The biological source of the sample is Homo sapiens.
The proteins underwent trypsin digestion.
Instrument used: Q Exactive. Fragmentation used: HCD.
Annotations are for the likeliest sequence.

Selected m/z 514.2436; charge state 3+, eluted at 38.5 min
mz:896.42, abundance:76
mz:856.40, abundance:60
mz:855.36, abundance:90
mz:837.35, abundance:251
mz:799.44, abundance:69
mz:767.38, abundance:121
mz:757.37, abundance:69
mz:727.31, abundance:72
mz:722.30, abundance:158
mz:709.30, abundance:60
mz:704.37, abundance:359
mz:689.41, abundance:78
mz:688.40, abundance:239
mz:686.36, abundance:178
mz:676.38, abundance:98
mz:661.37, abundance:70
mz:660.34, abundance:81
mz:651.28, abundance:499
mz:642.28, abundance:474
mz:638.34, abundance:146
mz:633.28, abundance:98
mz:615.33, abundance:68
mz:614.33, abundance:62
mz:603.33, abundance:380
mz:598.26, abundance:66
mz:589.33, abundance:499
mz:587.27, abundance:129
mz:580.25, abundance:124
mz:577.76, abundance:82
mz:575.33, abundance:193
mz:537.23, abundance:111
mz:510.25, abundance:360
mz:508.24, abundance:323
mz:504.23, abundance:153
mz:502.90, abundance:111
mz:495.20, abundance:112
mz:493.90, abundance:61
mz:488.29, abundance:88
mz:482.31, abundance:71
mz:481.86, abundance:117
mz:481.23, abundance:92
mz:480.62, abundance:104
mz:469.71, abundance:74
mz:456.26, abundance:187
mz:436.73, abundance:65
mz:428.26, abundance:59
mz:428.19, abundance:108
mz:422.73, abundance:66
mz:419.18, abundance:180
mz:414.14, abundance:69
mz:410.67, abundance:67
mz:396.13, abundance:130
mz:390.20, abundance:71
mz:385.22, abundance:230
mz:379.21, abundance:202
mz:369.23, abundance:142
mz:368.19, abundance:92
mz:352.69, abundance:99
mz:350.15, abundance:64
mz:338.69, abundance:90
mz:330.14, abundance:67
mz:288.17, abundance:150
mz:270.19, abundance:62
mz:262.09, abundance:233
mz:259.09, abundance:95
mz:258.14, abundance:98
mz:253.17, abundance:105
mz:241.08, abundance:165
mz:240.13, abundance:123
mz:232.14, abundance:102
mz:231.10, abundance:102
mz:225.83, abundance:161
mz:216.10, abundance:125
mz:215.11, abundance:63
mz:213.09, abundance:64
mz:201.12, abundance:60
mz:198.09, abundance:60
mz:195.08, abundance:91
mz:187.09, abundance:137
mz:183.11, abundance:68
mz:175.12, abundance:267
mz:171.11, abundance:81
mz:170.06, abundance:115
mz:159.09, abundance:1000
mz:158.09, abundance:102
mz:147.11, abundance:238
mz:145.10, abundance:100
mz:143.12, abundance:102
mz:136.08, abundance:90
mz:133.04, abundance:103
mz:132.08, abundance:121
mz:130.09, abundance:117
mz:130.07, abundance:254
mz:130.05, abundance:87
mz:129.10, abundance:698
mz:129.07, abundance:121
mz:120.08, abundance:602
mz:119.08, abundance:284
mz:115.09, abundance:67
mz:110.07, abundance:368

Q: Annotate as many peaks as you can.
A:
| m/z | ion |
|---|---|
| 147.11 | y1 |
| 390.20 | y3 |
| 537.23 | y4 |
| 651.28 | y5 |
| 837.35 | y6 |
| 419.18 | y6 2+ |
| 469.71 | y7 2+ |
| 270.19 | b2 |
| 385.22 | b3 |
| 456.26 | b4 |
| 603.33 | b5 |
| 704.37 | b6 |
| 352.69 | b6 2+ |
| 633.28 | b10 2+ |
| 129.10 | y1-H2O |
| 130.09 | y1-NH3 |
| 258.14 | y2-H2O |
| 187.09 | y3-NH3 2+ |
| 587.27 | y5-CH4SO |
| 410.67 | y6-NH3 2+ |
| 253.17 | b2-NH3 |
| 368.19 | b3-NH3 |
| 686.36 | b6-H2O |
| 436.73 | b7-H2O 2+ |
| 428.26 | a4 |
| 575.33 | a5 |
| 676.38 | a6 |
| 508.24 | precursor-H2O 3+ |
| 120.08 | immonium F |
| 159.09 | immonium W |

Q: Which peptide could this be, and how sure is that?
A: LRDAFTWNM[Oxidation]NEK
Certainty: very high

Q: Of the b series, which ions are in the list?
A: b2, b3, b4, b5, b6 and b10.